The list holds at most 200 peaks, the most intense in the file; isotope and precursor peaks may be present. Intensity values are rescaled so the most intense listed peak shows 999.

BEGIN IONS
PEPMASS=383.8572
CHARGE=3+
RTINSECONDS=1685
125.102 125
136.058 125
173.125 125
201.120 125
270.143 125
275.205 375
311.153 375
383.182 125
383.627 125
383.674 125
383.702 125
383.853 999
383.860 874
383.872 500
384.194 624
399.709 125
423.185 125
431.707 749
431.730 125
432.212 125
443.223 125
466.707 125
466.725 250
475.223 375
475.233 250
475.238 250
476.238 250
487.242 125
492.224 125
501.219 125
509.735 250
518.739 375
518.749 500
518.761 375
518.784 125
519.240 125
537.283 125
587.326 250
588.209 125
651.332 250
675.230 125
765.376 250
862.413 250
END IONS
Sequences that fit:
- LSSPNGGM(+15.99)DKK, 90%
Monoisotopic mass: 1148.5496 Da
Precursor error: +0.2 ppm
Bonds covered: 4 of 10
Observed mass: 1148.550 Da
Assignments: y2 +KK (275.205); y8 (862.413); y8++ (431.707); y9++ +S (475.223); y10++ +S (518.739); b2 +LS (201.120); y8-CH4SO++ (399.709); y9-CH4SO++ (443.223); y9-NH3++ (466.707); y10-H2O++ (509.735); b3-H2O (270.143); a2 (173.125); precursor+++ (383.853); PNGGM(+15.99)D internal (588.209); y8++ 13C (432.212)

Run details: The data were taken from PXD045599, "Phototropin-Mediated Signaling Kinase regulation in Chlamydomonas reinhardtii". Biological source: Chlamydomonas reinhardtii. Digestion protease: trypsin. Instrument for these spectra: TripleTOF 5600.